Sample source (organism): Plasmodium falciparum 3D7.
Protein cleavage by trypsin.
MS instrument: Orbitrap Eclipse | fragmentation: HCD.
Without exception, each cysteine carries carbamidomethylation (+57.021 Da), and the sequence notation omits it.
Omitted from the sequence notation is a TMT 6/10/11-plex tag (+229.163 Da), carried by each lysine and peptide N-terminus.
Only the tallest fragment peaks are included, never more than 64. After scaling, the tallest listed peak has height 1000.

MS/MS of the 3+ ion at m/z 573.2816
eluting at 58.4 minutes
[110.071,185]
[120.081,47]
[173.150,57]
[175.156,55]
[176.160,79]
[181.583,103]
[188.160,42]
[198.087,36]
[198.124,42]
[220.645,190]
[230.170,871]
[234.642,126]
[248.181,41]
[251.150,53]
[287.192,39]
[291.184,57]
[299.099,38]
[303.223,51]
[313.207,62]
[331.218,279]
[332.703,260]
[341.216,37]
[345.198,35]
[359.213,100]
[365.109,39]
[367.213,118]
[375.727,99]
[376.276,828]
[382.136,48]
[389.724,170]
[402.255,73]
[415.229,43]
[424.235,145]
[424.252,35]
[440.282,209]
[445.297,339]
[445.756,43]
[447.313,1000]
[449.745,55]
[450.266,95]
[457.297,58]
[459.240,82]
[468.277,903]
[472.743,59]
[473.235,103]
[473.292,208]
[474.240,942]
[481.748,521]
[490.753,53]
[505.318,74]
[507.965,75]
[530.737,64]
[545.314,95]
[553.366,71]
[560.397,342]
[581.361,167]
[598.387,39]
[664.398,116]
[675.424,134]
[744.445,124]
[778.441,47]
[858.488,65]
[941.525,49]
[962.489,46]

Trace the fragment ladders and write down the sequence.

A neutral mass of 1716.823 Da follows from the precursor at m/z 573.2816 with charge 3+.

y ladder as read from the C-terminus, with water plus a proton (19.018) as the base:
y1 376.276: +357.258 = K(+229.16)
y2 447.313: +71.037 = A
y3 560.397: +113.084 = L/I
y4 675.424: +115.027 = D
From: last y ion; to: whole peptide (MH+); difference: 1042.41 = a gap, left open

b series, read from the N-terminus, starting from a proton (1.007):
b1 331.218: +330.211 = T with the terminal +229.16
b2 468.277: +137.059 = H
b3 581.361: +113.084 = L/I

Joining the ladders at b 581.361 and y 675.424: 462.05 = a gap, left open

Partial sequence: THL<462.05>DLAK. L = Leu or Ile.

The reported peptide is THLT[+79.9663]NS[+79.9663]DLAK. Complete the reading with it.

T[+79.9663]NS[+79.9663] weighs 462.055, for the gap of 462.05.
Whole peptide: calculated 1716.825 Da, measured 1716.823.

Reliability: 0.99
Fragment ions: 110.071 [Imm-H] | 230.170 [cleaved tag] | 234.642 [b2++] | 251.150 [int(HL)] | 291.184 [b3++] | 303.223 [a1] | 331.218 [b1] | 332.703 [b4-H3PO4++] | 376.276 [y1] | 389.724 [b5-H3PO4++] | 440.282 [a2] | 447.313 [y2] | 450.266 [b2-H2O] | 468.277 [b2] | 530.737 [b7-H3PO4++] | 553.366 [a3] | 560.397 [y3] | 581.361 [b3] | 664.398 [b4-H3PO4] | 675.424 [y4] | 744.445 [y5-H3PO4] | 778.441 [b5-H3PO4] | 858.488 [y6-H3PO4]